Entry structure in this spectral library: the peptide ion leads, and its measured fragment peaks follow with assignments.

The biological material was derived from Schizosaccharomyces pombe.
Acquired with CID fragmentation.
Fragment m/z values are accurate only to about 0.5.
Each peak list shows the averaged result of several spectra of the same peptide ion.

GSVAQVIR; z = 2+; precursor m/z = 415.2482
158.10/5 [y1-17]
175.10/20 [y1]
186.10/7
201.00/7
213.10/4
226.10/14 [b3-18]
229.20/5
244.00/6
287.40/4
288.20/30 [y2]
297.10/7 [b4-18]
303.20/4
315.20/15 [b4]
321.80/23
325.40/5
327.10/12
341.80/22
343.20/30 [y6^2+]
345.20/9
358.10/4
362.90/6
366.30/10
369.40/6
371.20/6
384.20/7
385.40/10
387.30/23 [y3]
388.60/12
392.10/5
397.30/31
398.40/11
399.30/8
401.40/8
402.60/8
406.00/100 [precursor-18^2+]
409.30/11
443.20/5 [b5]
456.40/8
457.30/5
462.90/7
476.00/5
491.70/4
493.00/11
515.30/49 [y4]
516.50/7
517.40/7
524.30/6 [b6-18]
525.30/5
540.10/12
541.50/4
542.30/16 [b6]
585.30/11
586.40/69 [y5]
587.40/6 [y5 isotope]
613.30/11
615.30/7
616.30/11
617.30/7
630.40/26
637.30/6 [b7-18]
638.40/6 [b7-17]
643.40/20
655.40/18 [b7]
685.50/10 [y6]
Reliability: very strong, 99%